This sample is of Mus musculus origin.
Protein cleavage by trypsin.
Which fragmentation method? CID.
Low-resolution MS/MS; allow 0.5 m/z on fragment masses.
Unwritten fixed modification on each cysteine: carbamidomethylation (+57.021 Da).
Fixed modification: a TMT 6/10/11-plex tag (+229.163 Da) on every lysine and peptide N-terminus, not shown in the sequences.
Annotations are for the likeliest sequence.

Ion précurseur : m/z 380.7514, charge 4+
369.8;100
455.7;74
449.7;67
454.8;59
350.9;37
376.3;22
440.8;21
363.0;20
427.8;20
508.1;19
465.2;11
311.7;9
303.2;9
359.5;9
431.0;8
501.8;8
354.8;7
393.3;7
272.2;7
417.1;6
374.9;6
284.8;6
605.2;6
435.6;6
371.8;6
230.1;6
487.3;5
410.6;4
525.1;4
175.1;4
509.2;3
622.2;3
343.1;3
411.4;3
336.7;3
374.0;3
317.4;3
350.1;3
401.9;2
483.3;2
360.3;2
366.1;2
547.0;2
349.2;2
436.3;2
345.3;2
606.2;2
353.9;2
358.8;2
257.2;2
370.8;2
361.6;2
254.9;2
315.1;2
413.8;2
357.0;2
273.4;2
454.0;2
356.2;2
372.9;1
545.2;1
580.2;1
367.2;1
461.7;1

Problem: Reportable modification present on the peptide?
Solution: No.

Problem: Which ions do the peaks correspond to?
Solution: y1 +R (175.1) | y2 +P (272.2) | y5(2+) +PPR (311.7) | b1 +L (343.1) | b2(2+) +K (350.9) | b4-18(2+) (440.8) | b4(2+) or b8(3+) (449.7) | precursor-18(4+) (376.3)

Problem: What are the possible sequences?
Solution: LKPTPPRPR, near certain

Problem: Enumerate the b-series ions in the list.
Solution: b1 and b2.

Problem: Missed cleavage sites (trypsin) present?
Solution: None were missed.